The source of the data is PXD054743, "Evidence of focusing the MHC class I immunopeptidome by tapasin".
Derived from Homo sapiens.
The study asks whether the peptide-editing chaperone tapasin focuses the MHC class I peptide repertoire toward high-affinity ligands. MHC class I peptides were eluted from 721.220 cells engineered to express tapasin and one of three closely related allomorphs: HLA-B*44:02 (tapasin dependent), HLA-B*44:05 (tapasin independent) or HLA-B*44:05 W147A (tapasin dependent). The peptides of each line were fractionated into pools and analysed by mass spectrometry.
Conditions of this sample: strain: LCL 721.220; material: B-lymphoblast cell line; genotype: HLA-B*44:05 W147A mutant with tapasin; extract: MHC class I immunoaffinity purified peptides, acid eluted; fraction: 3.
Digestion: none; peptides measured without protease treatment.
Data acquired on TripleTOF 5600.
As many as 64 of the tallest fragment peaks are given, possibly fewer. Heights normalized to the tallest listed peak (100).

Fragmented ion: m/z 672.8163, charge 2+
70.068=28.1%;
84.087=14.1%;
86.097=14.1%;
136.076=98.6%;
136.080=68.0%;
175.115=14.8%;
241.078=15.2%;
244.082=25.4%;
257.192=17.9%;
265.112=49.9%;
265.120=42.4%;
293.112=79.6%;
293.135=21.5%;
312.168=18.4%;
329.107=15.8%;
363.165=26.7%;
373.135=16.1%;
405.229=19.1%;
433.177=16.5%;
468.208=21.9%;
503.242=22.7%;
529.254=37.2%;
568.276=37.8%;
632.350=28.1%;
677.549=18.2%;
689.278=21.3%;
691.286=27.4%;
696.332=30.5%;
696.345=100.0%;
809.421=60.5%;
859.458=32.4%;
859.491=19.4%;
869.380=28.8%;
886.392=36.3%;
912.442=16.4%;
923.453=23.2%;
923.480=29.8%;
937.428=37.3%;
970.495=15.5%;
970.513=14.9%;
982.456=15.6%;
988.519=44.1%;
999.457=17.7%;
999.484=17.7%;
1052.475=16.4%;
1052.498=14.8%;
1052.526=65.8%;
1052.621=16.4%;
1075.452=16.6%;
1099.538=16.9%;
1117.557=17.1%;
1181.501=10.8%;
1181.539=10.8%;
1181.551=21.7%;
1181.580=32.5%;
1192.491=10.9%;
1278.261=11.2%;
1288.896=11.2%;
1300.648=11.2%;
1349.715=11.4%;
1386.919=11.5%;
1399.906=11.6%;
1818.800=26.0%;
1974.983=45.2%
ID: YEENLQVM[Oxidation]RF
Chance of being right: 0.99
Other candidates: none
Theoretical neutral mass: 1343.6180 Da | Error: +0.0 ppm | Bonds covered: 6 of 9 | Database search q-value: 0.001 | Protein's organism: Homo sapiens | Precursor neutral mass: 1343.618 Da | Residues whose order the peaks leave open: V7-F10
Peak annotations: y4 at 568.276 | y5 at 696.345 | y6 at 809.421 | y6++ at 405.229 | y7 at 923.480 | y8 at 1052.526 | y9 at 1181.551 | b2 at 293.112 | y5-CH4SO at 632.350 | y8-CH4SO at 988.519 | y9-CH4SO at 1117.557 | a2 at 265.120 | int(EEN) at 373.135 | imm L/I at 86.097 | imm Y at 136.076